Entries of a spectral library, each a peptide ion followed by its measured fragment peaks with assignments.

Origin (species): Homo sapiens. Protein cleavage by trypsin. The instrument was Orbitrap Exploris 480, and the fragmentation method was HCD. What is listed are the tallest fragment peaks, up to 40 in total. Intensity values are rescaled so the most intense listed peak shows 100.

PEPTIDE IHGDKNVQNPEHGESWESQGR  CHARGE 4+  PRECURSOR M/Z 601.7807
120.08	15	?
129.10	100	?
130.07	11	?
136.08	15	?
147.11	16	?
159.09	15	immonium W
166.06	37	?
175.12	16	y1
185.16	14	?
228.47	58	?
233.13	11	?
234.12	14	?
251.15	40	b2
312.17	10	?
411.73	12	?
447.23	37	y4
524.90	12	?
530.90	26	?
563.93	13	?
564.27	13	?
576.27	36	y5
586.76	11	y10++
595.64	11	?
595.99	18	?
694.35	11	?
699.81	11	y12++
700.31	13	y12++ iso1
727.32	13	?
756.83	15	y13++
762.35	10	y6
795.85	13	?
796.35	18	?
812.35	11	y14-NH3++
812.84	12	?
822.45	11	?
849.39	19	y7
884.37	14	?
981.42	22	?
1035.45	20	y9
1038.43	14	?
Confidence: 0.99